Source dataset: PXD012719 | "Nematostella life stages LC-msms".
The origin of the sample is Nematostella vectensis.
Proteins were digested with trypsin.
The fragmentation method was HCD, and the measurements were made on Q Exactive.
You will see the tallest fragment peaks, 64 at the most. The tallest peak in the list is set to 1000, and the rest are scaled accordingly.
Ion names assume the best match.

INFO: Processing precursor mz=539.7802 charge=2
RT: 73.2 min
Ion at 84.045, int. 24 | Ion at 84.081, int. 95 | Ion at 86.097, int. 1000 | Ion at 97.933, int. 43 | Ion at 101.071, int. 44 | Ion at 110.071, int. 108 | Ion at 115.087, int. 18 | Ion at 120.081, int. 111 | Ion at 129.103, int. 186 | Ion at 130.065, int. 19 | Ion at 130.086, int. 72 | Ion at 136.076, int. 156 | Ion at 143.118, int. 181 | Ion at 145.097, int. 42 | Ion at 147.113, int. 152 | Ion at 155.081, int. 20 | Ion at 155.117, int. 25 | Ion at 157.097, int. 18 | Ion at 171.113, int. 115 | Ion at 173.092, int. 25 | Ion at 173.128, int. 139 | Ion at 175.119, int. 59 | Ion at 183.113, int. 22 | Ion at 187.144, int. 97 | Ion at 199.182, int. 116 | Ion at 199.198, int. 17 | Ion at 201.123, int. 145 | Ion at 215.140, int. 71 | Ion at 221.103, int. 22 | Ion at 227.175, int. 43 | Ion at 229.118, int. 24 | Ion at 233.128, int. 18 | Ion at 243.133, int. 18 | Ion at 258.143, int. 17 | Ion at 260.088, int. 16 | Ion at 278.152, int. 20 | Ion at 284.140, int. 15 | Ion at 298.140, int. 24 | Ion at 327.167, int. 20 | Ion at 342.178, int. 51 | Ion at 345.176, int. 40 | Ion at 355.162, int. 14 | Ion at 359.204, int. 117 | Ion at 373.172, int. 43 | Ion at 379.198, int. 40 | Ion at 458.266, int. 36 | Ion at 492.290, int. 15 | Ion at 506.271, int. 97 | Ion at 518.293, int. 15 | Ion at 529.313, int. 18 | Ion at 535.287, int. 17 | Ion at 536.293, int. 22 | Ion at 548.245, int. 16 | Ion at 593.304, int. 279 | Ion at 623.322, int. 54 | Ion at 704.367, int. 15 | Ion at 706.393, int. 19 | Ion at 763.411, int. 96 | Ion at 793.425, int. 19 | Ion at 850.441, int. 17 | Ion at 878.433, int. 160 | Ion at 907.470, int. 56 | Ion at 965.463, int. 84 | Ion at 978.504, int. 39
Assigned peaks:
* 86.097 = imm L/I
* 120.081 = imm F
* 143.118 = int(GL-28)
* 171.113 = int(GL)
* 173.128 = a2
* 175.119 = y1
* 183.113 = b2-18
* 201.123 = b2
* 258.143 = int(GLS)
* 260.088 = int(SDG)
* 298.140 = b3-18
* 342.178 = y3-17
* 345.176 = a4
* 355.162 = b4-18
* 359.204 = y3
* 373.172 = b4
* 506.271 = y4
* 593.304 = y5
* 706.393 = y6
* 763.411 = y7
* 878.433 = y8
* 965.463 = y9
Proposed sequence: LSDGLSFPSR
ID confidence: 0.75